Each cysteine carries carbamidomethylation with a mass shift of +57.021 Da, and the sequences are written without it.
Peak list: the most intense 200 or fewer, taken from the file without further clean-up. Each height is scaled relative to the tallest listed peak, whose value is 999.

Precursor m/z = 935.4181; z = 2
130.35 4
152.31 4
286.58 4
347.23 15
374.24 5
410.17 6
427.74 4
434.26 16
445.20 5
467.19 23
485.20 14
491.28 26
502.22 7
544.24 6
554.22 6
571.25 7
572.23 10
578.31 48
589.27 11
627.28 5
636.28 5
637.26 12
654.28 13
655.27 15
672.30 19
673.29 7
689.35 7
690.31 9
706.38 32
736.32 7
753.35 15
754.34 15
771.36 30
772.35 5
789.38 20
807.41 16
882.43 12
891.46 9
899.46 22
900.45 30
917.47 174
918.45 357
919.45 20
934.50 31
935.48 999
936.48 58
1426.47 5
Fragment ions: 918.45 is y(9)-NH3 | 917.47 is y(9)-H2O | 578.31 is y(6) | 706.38 is y(7) | 491.28 is y(5) | 919.45 is y(9)-NH3 13C | 807.41 is y(8) | 434.26 is y(4) | 347.23 is y(3) | 689.35 is y(7)-NH3 | 445.20 is int SQTQ
Proposed sequence: ASGANGDGSMSQTQSGSTVK (90%)
Mods: none
Theoretical neutral mass: 1868.8170 Da
Precursor error: +2.5 ppm
Intensity explained: 33%
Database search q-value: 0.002
Observed mass: 1868.822 Da
Specificity: one end was not made by the enzyme

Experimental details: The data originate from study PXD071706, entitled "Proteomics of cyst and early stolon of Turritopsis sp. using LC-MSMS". Cysts and early stolons lysed, reduced/alkylated, proteolytically digested and cleaned up; label-free LC-MS/MS on an Orbitrap instrument; data processed in Proteome Discoverer. The sample: organism: Turritopsis sp; material: early stolon; treatment: mechanical injury. The digesting enzyme was trypsin. Which instrument and fragmentation? LTQ Orbitrap and HCD.